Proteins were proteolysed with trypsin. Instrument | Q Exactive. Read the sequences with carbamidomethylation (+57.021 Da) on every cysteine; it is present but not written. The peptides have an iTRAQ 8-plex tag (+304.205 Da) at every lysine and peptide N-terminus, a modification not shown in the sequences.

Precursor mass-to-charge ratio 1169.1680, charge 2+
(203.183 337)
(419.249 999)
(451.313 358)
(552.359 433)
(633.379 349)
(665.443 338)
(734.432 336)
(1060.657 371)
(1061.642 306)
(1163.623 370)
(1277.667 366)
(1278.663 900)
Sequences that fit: {"NTLTWTAANPQAVITK": "high, 99%"}
Mods: only the fixed ones
Chemical formula: C91[13C]14H173N27[15N]2O30
Calculated monoisotopic mass: 2336.3314 Da
Precursor mass error: -4.2 ppm
Explained intensity: 72%
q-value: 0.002
Observed mass: 2336.321 Da
Identified fragments:
b1 419.25
y1 451.31
y2 552.36
b3 633.38
y3 665.44
b4 734.43
y7 1060.66
b8 1163.62
b9 1277.67